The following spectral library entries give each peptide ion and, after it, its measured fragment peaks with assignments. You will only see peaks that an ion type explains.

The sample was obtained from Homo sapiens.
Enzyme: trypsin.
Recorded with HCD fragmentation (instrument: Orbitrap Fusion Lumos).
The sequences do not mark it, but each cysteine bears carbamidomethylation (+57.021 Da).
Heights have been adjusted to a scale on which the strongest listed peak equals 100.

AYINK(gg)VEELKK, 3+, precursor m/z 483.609
	129.102: 45 y1-18
	130.086: 9 y1-17
	136.075: 88 immonium Y
	147.112: 24 y1
	207.113: 100 a2
	235.108: 31 b2
	242.186: 7 internal LK
	259.091: 7 internal EE
	275.209: 14 y2
	357.188: 7 internal NK(gg)
	388.293: 16 y3
	470.272: 12 internal INK(gg)
	494.298: 18 y7^2
	517.331: 11 y4
	542.802: 10 y8-17^2
	551.319: 64 y8^2
	599.345: 10 y9-17^2
	607.860: 45 y9^2
	608.364: 47 y9^2 M+1
	646.381: 31 y5
	689.394: 12 y10^2
	745.449: 33 y6
	987.578: 12 y7
	1101.623: 9 y8
Reliability: 99%

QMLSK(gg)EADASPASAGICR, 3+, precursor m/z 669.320
	260.105: 9 b2
	416.212: 41 b6^2
	442.210: 7 b4-18
	505.252: 12 y4
	576.292: 18 y5
	663.326: 49 y6
	734.363: 36 y7
	831.413: 100 b6
	918.443: 12 y9
	1104.503: 7 y11
	1157.521: 12 b10-18
	1175.536: 11 b10
Reliability: 99%

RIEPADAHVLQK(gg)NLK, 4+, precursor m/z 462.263
	209.103: 7 internal AH
	242.196: 13 a2
	260.197: 6 y2
	270.193: 42 b2
	324.131: 14 internal DAH
	371.242: 13 a3
	374.241: 11 y3
	381.223: 5 b3-18
	399.236: 100 b3
	423.199: 6 internal DAHV
	445.728: 32 b8^2
	495.265: 16 b9^2
	547.328: 7 y8^2
	551.803: 9 b10^2
	615.835: 9 b11^2
	616.380: 6 y4
	631.850: 5 y10-17^2
	640.363: 13 y10^2
	664.341: 5 b6-18
	675.879: 6 y11^2
	676.377: 8 y11^2 M+1
	682.352: 31 b6
	724.404: 10 y12^2
	744.444: 8 y5
	753.392: 18 b7
	857.518: 11 y6
	890.449: 7 b8
	956.591: 13 y7
Reliability: 99%

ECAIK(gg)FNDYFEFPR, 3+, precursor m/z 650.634
	272.070: 20 b2-18
	272.172: 16 y2
	290.082: 18 b2
	343.107: 41 b3-18
	390.213: 13 internal K(gg)F
	419.241: 28 y3
	548.283: 69 y4
	695.353: 100 y5
	730.342: 14 y10-17^2
	858.415: 35 y6
	973.441: 21 y7
	1087.480: 31 y8
	1234.556: 24 y9
Reliability: 99%